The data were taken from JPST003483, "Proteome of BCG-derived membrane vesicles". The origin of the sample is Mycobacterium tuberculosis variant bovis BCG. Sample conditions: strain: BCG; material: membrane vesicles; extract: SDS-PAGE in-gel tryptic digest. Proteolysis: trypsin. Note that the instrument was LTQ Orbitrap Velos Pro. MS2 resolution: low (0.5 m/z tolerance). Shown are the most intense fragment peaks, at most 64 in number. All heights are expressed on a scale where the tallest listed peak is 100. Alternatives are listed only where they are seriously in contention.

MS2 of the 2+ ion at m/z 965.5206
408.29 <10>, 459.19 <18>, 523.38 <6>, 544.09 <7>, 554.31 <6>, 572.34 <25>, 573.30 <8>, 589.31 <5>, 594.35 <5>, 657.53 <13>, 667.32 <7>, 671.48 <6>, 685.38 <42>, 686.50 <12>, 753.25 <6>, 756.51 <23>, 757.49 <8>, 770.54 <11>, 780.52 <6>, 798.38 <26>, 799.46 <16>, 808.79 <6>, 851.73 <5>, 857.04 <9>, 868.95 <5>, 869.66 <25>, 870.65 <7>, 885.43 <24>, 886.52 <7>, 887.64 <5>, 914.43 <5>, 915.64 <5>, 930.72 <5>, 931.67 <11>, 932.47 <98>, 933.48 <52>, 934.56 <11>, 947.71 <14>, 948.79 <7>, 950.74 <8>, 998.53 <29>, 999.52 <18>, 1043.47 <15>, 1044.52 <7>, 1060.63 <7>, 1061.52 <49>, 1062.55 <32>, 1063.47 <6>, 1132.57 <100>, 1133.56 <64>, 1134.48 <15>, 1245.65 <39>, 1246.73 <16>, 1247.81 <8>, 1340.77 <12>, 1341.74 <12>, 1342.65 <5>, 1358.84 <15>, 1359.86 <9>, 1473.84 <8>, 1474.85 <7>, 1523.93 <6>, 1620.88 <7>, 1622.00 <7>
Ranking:
- LPVFDLIAEPLQAN[Deamidated]GFGK: 95%
Elemental formula: C91H140N20O26; Error: +1.0 ppm; Bond coverage: 10 of 17; Protein match: Oligopeptide transport ATP-binding protein OppD (oppD, P9WQJ5); Observed mass: 1929.027 Da
Assignments:
y4	408.29
y5 +N[Deamidated]	523.38
y6 +A	594.35
y9 +PLQ	932.47
y10 +E	1061.52
y11 +A	1132.57
y12 +I	1245.65
y13 +L	1358.84
y14 +D	1473.84
y15 +F	1620.88
b5	572.34
b6 +L	685.38
b7 +I	798.38
b8 +A	869.66
b9 +E	998.53
y9-H2O	914.43
y10-H2O	1043.47
y13-H2O	1340.77
y13-NH3	1341.74
b5-H2O	554.31
b6-H2O	667.32
b7-H2O	780.52
a6	657.53
a7	770.54
b5 isotope	573.30
b6 isotope	686.50
b7 isotope	799.46
b8 isotope	870.65
y9 isotope	933.48
b9 isotope	999.52
y10 isotope	1062.55
y11 isotope	1133.56
y12 isotope	1246.73
y13-NH3 isotope	1342.65
y13 isotope	1359.86
y14 isotope	1474.85
y15 isotope	1622.00